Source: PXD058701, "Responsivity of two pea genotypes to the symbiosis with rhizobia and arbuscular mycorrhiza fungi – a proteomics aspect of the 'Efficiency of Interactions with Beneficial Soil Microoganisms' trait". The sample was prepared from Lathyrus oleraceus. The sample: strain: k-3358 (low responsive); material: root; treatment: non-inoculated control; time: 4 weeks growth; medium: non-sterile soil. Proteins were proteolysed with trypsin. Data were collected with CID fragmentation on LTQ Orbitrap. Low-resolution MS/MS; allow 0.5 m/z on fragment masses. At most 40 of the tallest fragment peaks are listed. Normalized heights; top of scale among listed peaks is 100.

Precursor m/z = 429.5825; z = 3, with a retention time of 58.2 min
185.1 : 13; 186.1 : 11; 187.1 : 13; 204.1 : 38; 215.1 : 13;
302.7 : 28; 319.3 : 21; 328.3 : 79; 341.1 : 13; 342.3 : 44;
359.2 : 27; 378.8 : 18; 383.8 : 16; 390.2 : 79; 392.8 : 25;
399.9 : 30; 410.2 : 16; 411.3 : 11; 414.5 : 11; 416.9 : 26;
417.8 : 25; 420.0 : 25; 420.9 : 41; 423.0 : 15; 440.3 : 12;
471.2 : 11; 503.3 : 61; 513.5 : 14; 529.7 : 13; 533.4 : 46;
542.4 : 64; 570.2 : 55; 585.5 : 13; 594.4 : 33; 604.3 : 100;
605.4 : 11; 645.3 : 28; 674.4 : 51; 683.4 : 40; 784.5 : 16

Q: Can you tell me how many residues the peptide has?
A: The peptide has 13 residues.

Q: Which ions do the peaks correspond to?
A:
  204.1 y2 +GK
  319.3 y3 +D
  390.2 y4 +A
  503.3 y5 +I
  604.3 y6 +T
  302.7 y6^2
  359.2 y7^2 +I
  594.4 y12^2
  471.2 b5
  570.2 b6 +V
  683.4 b7 +I
  342.3 b7^2
  784.5 b8 +T
  392.8 b8^2
  542.4 b11^2 +IAD
  187.1 y2-17
  399.9 y8-18^2
  585.5 y12-18^2
  383.8 b8-18^2
  440.3 b9-18^2
  533.4 b11-18^2
  605.4 y6 13C

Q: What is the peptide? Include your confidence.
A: VGKEGVITIADGK
Assignment confidence: 0.99

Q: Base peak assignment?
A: Assignment for m/z 604.3: y6, i.e. the last 6 residues (TIADGK), charge 1+.

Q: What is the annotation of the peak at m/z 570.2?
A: m/z 570.2, ion b6, the first 6 residues (VGKEGV), charge 1+.